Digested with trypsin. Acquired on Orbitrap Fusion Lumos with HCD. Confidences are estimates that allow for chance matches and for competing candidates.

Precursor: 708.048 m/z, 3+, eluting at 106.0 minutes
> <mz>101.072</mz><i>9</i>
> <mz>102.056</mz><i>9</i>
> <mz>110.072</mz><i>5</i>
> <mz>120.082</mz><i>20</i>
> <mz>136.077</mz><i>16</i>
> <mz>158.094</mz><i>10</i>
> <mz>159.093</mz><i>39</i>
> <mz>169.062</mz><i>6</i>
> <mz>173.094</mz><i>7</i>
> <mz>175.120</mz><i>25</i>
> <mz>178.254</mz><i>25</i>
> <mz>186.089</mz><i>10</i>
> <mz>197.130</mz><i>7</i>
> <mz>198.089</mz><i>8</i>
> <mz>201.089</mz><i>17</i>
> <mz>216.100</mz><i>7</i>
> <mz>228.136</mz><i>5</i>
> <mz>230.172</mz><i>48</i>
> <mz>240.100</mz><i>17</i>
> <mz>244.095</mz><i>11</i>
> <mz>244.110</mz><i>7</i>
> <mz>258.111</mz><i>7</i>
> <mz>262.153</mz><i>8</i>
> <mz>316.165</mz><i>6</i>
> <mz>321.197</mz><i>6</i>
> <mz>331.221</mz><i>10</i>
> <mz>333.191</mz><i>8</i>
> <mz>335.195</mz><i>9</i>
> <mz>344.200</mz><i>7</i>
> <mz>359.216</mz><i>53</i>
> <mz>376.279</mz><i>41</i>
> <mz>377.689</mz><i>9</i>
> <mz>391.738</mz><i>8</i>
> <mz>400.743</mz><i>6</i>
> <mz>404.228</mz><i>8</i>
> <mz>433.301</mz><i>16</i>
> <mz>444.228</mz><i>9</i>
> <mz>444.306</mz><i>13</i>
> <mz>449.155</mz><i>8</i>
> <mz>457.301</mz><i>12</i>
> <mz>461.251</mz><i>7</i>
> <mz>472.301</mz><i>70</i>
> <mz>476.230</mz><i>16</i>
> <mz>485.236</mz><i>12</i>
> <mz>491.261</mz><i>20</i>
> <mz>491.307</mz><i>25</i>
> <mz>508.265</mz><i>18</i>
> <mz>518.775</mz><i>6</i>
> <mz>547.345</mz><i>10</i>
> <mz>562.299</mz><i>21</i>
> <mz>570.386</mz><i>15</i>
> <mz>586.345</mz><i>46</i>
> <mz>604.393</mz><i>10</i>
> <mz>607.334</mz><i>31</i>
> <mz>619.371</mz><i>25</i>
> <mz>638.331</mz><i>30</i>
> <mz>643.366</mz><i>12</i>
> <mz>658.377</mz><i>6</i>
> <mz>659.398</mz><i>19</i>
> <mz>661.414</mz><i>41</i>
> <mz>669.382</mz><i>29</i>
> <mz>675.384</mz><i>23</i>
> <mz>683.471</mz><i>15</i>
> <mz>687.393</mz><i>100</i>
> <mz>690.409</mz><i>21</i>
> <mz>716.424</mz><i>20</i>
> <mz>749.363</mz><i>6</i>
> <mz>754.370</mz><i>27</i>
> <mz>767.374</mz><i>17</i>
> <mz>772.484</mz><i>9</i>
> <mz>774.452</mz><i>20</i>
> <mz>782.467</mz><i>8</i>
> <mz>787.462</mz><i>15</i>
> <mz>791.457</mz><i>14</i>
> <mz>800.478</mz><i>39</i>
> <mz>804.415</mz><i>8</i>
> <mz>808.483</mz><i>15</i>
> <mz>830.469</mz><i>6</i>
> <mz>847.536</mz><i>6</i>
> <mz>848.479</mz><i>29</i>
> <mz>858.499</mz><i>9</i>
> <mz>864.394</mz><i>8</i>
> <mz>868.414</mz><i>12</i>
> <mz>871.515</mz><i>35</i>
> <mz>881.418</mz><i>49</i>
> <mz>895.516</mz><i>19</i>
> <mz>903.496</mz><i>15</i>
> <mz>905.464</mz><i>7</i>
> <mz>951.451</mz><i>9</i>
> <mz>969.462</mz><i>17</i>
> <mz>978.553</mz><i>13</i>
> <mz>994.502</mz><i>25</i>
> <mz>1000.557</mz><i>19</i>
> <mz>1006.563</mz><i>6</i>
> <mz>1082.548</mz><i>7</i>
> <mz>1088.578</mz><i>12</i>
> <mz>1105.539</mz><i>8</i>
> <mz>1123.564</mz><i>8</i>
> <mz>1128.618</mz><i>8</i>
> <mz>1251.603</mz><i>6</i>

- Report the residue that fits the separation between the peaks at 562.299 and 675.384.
  The gap equals 113.085 and corresponds to leucine or isoleucine (L/I), which has a residue mass of 113.084.

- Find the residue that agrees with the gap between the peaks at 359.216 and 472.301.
  For a gap of 113.085, the match is leucine or isoleucine (L/I), with residue mass 113.084.

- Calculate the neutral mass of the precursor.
  2121.122 Da, calculated as (m/z − 1.00728) × 3.

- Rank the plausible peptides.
  [TMT6plex]-ELFATGWGQEVLTTGQR
Conf.: 99%

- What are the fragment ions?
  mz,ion
472.301,b2
359.216,b1
230.172,cleaved tag
159.093,immonium W
848.479,b6
619.371,b3
175.120,y1
675.384,y6
690.409,b4
562.299,y5
774.452,y7
120.082,immonium F
903.496,y8
791.457,b5
444.306,a2
1088.578,y10
331.221,a1
158.094,y1-NH3
101.072,immonium Q
102.056,immonium E
444.228,y4-NH3
461.251,y4
830.469,b6-H2O
Probably co-isolated: [TMT6plex]-EINTLAEQLNQFSAASR (3+), giving y2 262.153, y3 333.191, y4 404.228, y5 491.261, b3 586.345, y6 638.331, b4 687.393, b5 800.478, b6 871.515, b7 1000.557, b8 1128.618